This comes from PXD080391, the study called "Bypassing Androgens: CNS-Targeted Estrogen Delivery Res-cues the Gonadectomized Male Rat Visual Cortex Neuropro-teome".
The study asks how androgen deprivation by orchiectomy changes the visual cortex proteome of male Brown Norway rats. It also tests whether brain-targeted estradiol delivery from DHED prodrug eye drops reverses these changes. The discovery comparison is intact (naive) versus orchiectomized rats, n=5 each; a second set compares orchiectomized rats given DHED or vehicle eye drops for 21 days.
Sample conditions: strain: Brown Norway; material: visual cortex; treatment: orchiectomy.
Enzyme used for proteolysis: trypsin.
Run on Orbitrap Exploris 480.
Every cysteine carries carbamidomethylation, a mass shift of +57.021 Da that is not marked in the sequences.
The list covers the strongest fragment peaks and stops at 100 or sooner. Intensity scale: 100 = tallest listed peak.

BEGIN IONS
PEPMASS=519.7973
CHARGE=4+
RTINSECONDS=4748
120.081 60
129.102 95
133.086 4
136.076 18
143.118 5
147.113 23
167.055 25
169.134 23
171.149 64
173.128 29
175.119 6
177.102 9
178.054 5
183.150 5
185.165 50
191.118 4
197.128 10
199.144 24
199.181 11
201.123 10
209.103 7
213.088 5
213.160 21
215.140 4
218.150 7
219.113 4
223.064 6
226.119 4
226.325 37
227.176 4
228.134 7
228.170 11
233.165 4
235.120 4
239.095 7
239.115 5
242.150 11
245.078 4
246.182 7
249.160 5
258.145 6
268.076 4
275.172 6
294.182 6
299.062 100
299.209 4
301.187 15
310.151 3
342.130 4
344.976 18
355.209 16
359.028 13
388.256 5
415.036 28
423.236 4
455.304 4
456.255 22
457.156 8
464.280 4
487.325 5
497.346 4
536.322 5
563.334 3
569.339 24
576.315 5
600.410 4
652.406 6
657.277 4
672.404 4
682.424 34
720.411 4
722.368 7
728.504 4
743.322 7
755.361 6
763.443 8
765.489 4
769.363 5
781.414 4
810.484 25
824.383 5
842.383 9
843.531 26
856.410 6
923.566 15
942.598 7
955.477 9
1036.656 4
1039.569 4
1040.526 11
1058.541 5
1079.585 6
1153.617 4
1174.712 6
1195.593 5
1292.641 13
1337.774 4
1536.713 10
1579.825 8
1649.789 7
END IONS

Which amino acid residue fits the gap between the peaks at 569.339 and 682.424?
A residue mass of 113.084, that of leucine or isoleucine (L/I), matches the observed gap of 113.085.

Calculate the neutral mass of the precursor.
M = (m/z − 1.00728) × 4 = 2075.160 Da.

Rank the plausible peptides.
VVVKAPDEDSLIQLLTHAK - firm

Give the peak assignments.
147.113 (y1) | 218.150 (y2) | 355.209 (y3) | 456.255 (y4) | 569.339 (y5) | 682.424 (y6) | 810.484 (y7) | 923.566 (y8) | 1036.656 (y9) | 1579.825 (y14) | 199.144 (b2) | 497.346 (b5) | 1040.526 (b10) | 1153.617 (b11) | 129.102 (y1-H2O) | 201.123 (y2-NH3) | 781.414 (y14-H2O²⁺) | 171.149 (a2) | 299.209 (int. VKA) | 310.151 (int. THA) | 342.130 (int. PDE) | 423.236 (int. LTHA) | 457.156 (int. PDED) | 657.277 (int. PDEDSL)

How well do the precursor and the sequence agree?
Expected m/z 519.7979; deviation -1.2 ppm.